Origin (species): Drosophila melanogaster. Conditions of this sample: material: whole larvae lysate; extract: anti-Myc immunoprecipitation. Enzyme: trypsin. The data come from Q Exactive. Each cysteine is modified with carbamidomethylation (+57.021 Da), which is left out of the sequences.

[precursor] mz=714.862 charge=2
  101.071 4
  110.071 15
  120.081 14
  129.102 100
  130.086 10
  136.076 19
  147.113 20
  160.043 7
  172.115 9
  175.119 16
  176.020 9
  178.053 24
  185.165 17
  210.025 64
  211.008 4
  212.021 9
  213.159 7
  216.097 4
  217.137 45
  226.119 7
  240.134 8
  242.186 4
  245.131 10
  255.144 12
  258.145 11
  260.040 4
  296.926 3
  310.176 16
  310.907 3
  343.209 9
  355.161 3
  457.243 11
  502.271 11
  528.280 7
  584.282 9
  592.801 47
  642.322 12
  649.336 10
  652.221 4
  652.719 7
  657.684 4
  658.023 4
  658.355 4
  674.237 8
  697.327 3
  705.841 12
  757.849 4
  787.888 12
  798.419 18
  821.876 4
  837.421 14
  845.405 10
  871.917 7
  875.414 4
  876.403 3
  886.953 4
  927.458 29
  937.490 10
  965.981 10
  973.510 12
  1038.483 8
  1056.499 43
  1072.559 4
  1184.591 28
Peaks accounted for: 147.113 -> y_1, 310.176 -> y_2, 457.243 -> y_3, 528.280 -> y_4, 642.322 -> y_5, 798.419 -> y_7, 927.458 -> y_8, 1056.499 -> y_9, 1184.591 -> y_10, 592.801 -> y_10++, 649.336 -> y_11++, 245.131 -> b_2, 502.271 -> b_4, 129.102 -> y_1-H2O, 130.086 -> y_1-NH3, 1038.483 -> y_9-H2O, 584.282 -> y_10-NH3++, 217.137 -> a_2, 240.134 -> int KE-H2O, 242.186 -> int LK, 258.145 -> int KE, 120.081 -> immonium F, 136.076 -> immonium Y
First choice: MLKEEGVNAFYK 99%
Chemical formula: C65H101N15O19S | From protein: Phosphate carrier protein, mitochondrial (Mpcp2, Q9XZE4) | Position in protein: 204-215 | Protein's organism: Drosophila melanogaster | Measured neutral mass: 1427.709 Da